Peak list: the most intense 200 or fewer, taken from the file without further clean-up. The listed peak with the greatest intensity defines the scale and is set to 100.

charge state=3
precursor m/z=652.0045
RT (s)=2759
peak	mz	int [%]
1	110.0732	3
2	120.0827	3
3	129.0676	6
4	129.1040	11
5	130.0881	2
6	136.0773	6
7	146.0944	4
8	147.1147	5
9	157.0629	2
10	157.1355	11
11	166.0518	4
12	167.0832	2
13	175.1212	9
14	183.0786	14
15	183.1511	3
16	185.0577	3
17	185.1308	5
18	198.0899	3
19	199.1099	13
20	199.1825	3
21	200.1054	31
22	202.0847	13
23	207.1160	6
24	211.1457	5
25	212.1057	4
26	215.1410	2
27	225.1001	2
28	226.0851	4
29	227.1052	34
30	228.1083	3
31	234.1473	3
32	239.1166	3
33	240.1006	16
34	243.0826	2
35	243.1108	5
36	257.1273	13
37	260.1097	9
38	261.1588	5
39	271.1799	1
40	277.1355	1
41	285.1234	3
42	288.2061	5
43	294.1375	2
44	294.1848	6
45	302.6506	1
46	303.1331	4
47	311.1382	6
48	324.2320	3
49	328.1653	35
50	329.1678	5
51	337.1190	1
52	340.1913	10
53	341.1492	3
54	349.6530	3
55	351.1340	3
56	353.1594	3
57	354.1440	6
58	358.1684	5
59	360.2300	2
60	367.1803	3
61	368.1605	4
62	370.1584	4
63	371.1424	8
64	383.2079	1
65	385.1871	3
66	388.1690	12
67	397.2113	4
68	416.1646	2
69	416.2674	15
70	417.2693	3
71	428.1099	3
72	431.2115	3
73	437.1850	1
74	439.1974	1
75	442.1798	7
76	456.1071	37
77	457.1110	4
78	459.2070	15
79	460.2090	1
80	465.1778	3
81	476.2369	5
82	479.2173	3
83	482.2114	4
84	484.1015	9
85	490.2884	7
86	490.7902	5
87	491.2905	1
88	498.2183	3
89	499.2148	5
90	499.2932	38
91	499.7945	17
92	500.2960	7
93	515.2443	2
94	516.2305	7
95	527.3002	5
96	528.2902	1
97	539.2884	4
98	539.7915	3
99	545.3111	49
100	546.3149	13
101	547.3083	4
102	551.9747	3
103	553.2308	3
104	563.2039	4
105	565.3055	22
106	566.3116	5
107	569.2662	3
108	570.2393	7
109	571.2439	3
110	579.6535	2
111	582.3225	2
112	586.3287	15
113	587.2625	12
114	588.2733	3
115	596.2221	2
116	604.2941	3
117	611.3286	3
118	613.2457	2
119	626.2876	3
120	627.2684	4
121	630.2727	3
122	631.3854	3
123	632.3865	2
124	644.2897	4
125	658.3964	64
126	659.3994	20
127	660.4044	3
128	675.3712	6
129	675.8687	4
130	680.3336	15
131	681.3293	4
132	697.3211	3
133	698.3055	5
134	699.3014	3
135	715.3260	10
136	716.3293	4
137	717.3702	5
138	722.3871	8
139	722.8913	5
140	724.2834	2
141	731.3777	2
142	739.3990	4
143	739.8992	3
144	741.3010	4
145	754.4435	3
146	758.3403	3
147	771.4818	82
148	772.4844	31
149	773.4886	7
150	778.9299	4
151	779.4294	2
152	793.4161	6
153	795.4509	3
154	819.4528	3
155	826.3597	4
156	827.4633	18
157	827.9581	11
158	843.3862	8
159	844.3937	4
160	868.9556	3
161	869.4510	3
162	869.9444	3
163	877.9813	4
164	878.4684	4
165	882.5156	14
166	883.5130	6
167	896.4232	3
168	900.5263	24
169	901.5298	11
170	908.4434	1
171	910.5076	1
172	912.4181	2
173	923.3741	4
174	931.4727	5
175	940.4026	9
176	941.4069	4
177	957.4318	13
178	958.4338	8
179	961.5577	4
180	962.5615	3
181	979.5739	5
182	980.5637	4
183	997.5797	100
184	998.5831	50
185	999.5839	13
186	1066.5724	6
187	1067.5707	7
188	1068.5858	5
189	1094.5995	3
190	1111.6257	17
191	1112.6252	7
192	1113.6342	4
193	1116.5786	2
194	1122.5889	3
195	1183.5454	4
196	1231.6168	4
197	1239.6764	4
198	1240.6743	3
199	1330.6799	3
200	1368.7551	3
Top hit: AQQMQQQNPELIEQLR
Confidence: 99%
Modifications: none | Formula: C81H136N26O28S | Error: +9.1 ppm | Backbone bonds with an ion: 14 of 15 | Protein match: Small glutamine-rich tetratricopeptide repeat-containing protein alpha (SGTA, O43765) | Residues: 281-296 | Protein's organism: Homo sapiens
Annotated peaks:
- y1, 175.1212
- b2-NH3, 183.0786
- int PE-CO, 199.1099
- b2, 200.1054
- int NP, 212.1057
- int PE, 227.1052
- int PE 13C, 228.1083
- int QN, 243.1108
- int QQ, 257.1273
- int QM, 260.1097
- y2-NH3, 271.1799
- y2, 288.2061
- b3-NH3, 311.1382
- b3, 328.1653
- b3 13C, 329.1678
- int PEL, 340.1913
- int NPE, 341.1492
- int QQQ, 385.1871
- int QQM, 388.1690
- y3, 416.2674
- y3 13C, 417.2693
- a4, 431.2115
- b4-NH3, 442.1798
- b4, 459.2070
- b4 13C, 460.2090
- y8-H2O 2+, 490.2884
- y8-H2O 2+ 13C, 490.7902
- y8-H2O 2+ 13C2, 491.2905
- y8 2+, 499.2932
- y8 2+ 13C, 499.7945
- y8 2+ 13C2, 500.2960
- int QQMQ, 516.2305
- y4-H2O, 527.3002
- y4, 545.3111
- y4 13C, 546.3149
- y9-H2O 2+, 547.3083
- b5-NH3, 570.2393
- b5-NH3 13C, 571.2439
- int PELIE, 582.3225
- b5, 587.2625
- y5, 658.3964
- y5 13C, 659.3994
- y5 13C2, 660.4044
- y11-H2O 2+, 675.3712
- y11-H2O 2+ 13C, 675.8687
- b6-H2O, 697.3211
- b6-NH3, 698.3055
- b6, 715.3260
- b6 13C, 716.3293
- y12-H2O 2+, 739.3990
- y12-H2O 2+ 13C, 739.8992
- y6, 771.4818
- y6 13C, 772.4844
- y6 13C2, 773.4886
- b7-NH3, 826.3597
- b7, 843.3862
- b7 13C, 844.3937
- y14-H2O 2+, 868.9556
- y14-H2O 2+ 13C, 869.4510
- y7-H2O, 882.5156
- y7-H2O 13C, 883.5130
- y7, 900.5263
- y7 13C, 901.5298
- b8-NH3, 940.4026
- b8-NH3 13C, 941.4069
- b8, 957.4318
- b8 13C, 958.4338
- y8-H2O, 979.5739
- y8, 997.5797
- y8 13C, 998.5831
- y8 13C2, 999.5839
- y9-NH3, 1094.5995
- y9, 1111.6257
- y9 13C, 1112.6252
- y9 13C2, 1113.6342
- y10, 1239.6764
- y10 13C, 1240.6743

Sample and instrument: The sample under study is from Homo sapiens. Fragmentation: HCD.